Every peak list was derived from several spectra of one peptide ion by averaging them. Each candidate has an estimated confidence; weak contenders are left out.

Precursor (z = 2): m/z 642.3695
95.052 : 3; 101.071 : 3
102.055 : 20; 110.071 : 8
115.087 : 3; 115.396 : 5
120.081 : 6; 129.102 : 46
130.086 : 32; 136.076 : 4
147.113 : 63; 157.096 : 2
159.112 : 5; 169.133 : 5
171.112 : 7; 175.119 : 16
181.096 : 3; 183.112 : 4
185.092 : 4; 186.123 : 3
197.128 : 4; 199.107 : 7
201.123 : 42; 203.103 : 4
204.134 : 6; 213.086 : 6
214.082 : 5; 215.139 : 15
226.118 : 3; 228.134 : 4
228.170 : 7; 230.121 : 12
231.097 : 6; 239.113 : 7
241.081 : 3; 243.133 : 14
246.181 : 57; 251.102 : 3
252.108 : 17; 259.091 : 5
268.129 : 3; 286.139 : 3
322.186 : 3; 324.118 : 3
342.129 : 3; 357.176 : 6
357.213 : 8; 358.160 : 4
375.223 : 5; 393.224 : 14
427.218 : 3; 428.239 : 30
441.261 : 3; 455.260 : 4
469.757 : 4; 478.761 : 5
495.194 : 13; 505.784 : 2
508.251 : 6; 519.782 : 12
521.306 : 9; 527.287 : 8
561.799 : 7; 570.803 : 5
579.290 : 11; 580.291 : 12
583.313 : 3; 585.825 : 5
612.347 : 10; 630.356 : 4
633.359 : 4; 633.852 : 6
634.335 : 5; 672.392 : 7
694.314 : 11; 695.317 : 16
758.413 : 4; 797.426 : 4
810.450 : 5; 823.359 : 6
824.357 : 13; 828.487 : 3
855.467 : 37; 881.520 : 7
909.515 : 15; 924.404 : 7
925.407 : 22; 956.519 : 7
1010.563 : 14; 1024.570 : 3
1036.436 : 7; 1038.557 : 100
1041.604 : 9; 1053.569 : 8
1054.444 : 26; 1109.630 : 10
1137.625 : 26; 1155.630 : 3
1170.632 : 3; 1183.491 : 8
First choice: LENVRPTVEVK (firm, 99%)
Backbone bonds with an ion: 9 of 10
From protein: Small ribosomal subunit protein uS7 (rpsG, P02359)
Position in protein: 66-76
Protein's organism: Escherichia coli
Residues the ladder does not order: P6-T7
Marked peaks: [(147.113, "y1"), (246.181, "y2"), (375.223, "y3"), (672.392, "y6"), (828.487, "y7"), (1041.604, "y9"), (521.306, "y9++"), (585.825, "y10++"), (243.133, "b2"), (357.176, "b3"), (612.347, "b5"), (810.450, "b7"), (909.515, "b8"), (455.260, "b8++"), (1038.557, "b9"), (519.782, "b9++"), (1137.625, "b10"), (129.102, "y1-H2O"), (130.086, "y1-NH3"), (228.170, "y2-H2O"), (357.213, "y3-H2O"), (1024.570, "y9-NH3"), (215.139, "a2"), (881.520, "a8"), (1010.563, "a9"), (1109.630, "a10"), (633.359, "parent-H2O++"), (633.852, "parent-NH3++"), (427.218, "int. PTVE"), (102.055, "imm. E")]

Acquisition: Taxon: Escherichia coli. Method used for fragmentation: HCD.